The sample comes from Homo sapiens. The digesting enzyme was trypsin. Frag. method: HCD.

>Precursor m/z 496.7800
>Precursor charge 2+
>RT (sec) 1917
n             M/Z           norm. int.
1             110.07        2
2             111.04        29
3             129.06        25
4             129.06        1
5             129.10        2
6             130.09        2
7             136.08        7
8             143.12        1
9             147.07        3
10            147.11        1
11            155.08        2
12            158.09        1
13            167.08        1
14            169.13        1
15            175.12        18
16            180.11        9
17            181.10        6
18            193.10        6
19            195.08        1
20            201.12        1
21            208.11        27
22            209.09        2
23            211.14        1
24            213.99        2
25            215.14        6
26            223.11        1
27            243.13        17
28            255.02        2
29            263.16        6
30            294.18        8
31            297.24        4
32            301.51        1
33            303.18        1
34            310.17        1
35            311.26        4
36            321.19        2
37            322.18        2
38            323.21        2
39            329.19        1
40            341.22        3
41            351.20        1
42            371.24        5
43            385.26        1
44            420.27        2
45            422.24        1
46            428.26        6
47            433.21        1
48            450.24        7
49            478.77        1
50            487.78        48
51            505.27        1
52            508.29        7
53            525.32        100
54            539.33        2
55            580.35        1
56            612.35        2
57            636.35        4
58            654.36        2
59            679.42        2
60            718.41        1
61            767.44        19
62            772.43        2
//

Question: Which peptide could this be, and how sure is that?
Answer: QPLEPGPVR (confidence 99%)

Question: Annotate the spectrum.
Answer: 175.12 y1 | 371.24 y3 | 428.26 y4 | 525.32 y5 | 263.16 y5++ | 654.36 y6 | 767.44 y7 | 158.09 y1-NH3 | 508.29 y5-NH3 | 636.35 y6-H2O | 208.11 b2-H2O | 209.09 b2-NH3 | 321.19 b3-H2O | 322.18 b3-NH3 | 450.24 b4-H2O | 487.78 parent-H2O++ | 155.08 internal PG | 211.14 internal PL | 215.14 internal LE-CO | 243.13 internal LE

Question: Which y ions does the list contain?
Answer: y1, y3, y4, y5, y6 and y7.